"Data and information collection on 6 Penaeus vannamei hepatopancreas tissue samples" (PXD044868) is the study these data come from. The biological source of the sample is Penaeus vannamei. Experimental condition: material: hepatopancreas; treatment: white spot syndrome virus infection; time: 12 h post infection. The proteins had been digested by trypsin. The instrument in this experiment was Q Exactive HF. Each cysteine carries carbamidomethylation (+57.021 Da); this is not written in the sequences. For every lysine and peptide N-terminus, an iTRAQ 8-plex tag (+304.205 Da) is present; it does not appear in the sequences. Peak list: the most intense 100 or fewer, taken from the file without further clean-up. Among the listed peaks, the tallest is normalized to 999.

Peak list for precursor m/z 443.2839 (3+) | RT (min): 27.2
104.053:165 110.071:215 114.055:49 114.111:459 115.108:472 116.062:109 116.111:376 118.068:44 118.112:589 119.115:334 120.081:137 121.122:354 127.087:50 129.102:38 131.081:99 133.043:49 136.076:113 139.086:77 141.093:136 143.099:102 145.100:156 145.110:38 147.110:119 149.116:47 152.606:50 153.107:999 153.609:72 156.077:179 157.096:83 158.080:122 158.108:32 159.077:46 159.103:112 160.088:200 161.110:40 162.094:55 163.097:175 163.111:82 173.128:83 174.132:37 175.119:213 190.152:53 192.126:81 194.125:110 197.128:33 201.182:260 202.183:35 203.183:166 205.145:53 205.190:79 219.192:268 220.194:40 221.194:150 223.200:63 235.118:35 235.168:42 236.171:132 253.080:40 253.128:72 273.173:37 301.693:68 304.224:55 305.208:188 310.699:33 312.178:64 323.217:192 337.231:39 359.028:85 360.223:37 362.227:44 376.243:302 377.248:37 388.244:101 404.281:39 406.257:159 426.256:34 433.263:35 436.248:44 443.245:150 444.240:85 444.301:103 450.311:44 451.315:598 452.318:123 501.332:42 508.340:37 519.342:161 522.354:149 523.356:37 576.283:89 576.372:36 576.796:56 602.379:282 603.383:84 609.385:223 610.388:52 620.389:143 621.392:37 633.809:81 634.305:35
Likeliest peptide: TLTVSAK (confident)
Precursor error: -2.5 ppm
Share of listed intensity explained: 36%
Backbone bonds with an ion: 6 of 6
Source protein: Heat shock protein (C7M84_025106, A0A423TZ62)
Residues: 128-134
Observed mass: 1326.830 Da
What each peak is:
| m/z | ion |
|---|---|
| 114.11 | reporter |
| 115.11 | reporter |
| 116.11 | reporter |
| 118.11 | reporter |
| 119.12 | reporter |
| 121.12 | reporter |
| 406.26 | b1 |
| 451.32 | y1 |
| 452.32 | y1 iso1 |
| 501.33 | b2-H2O |
| 519.34 | b2 |
| 522.35 | y2 |
| 523.36 | y2 iso1 |
| 602.38 | b3-H2O |
| 603.38 | b3-H2O iso1 |
| 609.39 | y3 |
| 610.39 | y3 iso1 |
| 620.39 | b3 |
| 621.39 | b3 iso1 |